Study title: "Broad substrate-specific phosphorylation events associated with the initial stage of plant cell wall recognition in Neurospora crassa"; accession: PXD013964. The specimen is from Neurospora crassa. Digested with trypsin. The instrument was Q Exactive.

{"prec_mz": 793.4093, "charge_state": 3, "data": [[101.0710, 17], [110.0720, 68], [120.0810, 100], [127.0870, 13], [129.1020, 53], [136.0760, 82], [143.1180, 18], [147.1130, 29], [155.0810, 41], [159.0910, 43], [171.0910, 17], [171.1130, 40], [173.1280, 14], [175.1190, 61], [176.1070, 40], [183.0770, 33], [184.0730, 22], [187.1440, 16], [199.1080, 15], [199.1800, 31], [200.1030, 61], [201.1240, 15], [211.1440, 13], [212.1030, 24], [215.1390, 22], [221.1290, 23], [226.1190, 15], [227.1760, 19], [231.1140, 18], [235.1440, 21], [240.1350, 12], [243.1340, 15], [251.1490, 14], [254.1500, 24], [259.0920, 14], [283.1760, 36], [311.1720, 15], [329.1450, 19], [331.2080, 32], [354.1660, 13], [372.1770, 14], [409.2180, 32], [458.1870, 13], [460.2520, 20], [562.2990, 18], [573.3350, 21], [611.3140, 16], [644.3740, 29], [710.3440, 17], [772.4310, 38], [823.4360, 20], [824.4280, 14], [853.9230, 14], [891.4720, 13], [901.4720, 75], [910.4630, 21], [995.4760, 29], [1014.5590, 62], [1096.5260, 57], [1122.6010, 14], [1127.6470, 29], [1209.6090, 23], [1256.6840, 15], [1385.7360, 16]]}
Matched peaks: y1 +R at 175.1190, y3 +SF at 409.2180, y6 +SVD at 710.3440, y7 +I at 823.4360, y9 +GD at 995.4760, y10 +T at 1096.5260, y11 +L at 1209.6090, y16++ at 853.9230, y17++ +I at 910.4630, b2-H2O at 231.1140, a2 at 221.1290, internal GPG at 212.1030, internal PGV at 254.1500, internal GPGV at 311.1720, Imm-H at 110.0720, Imm-F at 120.0810
Putative peptide: FTGPGVITSATHLTGDISVDSFR
Estimated probability: 0.90
Calculated mass: 2377.1914 Da | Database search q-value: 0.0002 | Protein match: RNA-3'-phosphate cyclase (NCU02675, Q7SH54) | Residues: 132-154 | Protein's organism: Neurospora crassa | Neutral mass: 2377.206 Da | Order not shown by the fragments: F1-V6, T8-H12, G15-D16, S18-D20, S21-F22